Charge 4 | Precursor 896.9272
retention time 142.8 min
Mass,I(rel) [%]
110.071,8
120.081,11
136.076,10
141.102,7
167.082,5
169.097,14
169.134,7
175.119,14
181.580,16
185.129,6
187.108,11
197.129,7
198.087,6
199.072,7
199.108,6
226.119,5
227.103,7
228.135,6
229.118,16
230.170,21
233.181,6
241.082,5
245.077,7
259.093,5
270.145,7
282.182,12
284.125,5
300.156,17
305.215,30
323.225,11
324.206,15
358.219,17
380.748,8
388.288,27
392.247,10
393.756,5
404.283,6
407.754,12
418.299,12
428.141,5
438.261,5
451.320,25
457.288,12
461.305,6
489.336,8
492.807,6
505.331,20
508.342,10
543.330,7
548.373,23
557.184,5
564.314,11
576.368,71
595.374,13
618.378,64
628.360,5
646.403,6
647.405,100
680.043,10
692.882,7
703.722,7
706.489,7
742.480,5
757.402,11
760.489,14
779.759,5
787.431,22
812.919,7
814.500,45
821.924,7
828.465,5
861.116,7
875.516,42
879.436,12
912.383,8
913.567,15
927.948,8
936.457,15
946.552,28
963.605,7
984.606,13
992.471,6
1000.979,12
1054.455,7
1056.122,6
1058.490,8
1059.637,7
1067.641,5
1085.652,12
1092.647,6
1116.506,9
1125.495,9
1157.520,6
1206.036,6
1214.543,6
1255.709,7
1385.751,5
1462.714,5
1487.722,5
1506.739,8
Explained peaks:
175.119	y1 +R
706.489	y3 +K(+304.21)V
963.605	y5 +AW
1092.647	y6 +E
1255.709	y7 +Y
628.360	y7^2
692.882	y8^2 +E
757.402	y9^2 +E
821.924	y10^2 +E
879.436	y11^2 +D
936.457	y12^2 +N
1000.979	y13^2 +E
1058.490	y14^2 +D
392.247	b1 +(+304.21)-S
505.331	b2 +L
576.368	b3 +A
647.405	b4 +A
760.489	b5 +L
875.516	b6 +D
946.552	b7 +A
1059.637	b8 +L
812.919	y10-H2O^2
927.948	y12-NH3^2
992.471	y13-NH3^2
1157.520	y16-H3PO4^2
1214.543	y17-H3PO4^2
742.480	b5-H2O
548.373	a3
300.156	internal ALD
136.076	imm(Y)
305.215	whole tag
Suggested sequence: (+304.21)-SLAALDALNT(+79.97)DDENDEEEYEAWK(+304.21)VR
Confidence: high
Precursor mass error: -1.6 ppm
From protein: Microfibrillar-associated protein 1 (MFAP1, P55081)
Position in protein: 258-282
Precursor neutral mass: 3583.680 Da
Residues whose order the peaks leave open: N9-D11, A21-W22, K23-V24

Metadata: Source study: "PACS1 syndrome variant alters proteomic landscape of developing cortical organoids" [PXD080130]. The sample is from Homo sapiens. Recorded for this sample: material: cortical organoids. The digestion used trypsin. The peptide ions were fragmented by HCD; the mass spectrometer was Orbitrap Fusion Lumos.